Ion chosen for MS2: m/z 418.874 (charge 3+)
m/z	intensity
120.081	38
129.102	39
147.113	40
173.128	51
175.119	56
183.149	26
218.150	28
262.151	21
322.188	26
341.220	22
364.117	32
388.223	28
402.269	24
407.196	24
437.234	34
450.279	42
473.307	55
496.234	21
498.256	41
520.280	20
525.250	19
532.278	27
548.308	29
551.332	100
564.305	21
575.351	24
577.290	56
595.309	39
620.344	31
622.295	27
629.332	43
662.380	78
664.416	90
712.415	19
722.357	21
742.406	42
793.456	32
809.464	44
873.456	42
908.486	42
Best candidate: SLTM[Oxidation]DAM[Oxidation]AALAK
Chance of being right: 0.90
Other possibilities: none found
Modified residues: oxidation on M4 and oxidation on M7
Monoisotopic mass: 1253.5996 Da
Intensity explained: 21%
Neutral mass: 1253.600 Da
Peak assignments:
m/z 147.113: y1
m/z 218.150: y2
m/z 402.269: y4
m/z 473.307: y5
m/z 620.344: y6
m/z 129.102: y1-H2O
m/z 742.406: y8-CH4SO
m/z 173.128: a2

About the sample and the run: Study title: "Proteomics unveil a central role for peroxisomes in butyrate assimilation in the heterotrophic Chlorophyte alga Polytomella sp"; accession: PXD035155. The specimen is from Polytomella sp. SAG 198.80. Conditions of this sample: strain: SAG 198.80; material: cells; medium: HAP medium with acetate (1 gC/L); time: exponential growth phase. Peptides were produced with trypsin as the protease. These spectra were measured on Q Exactive HF.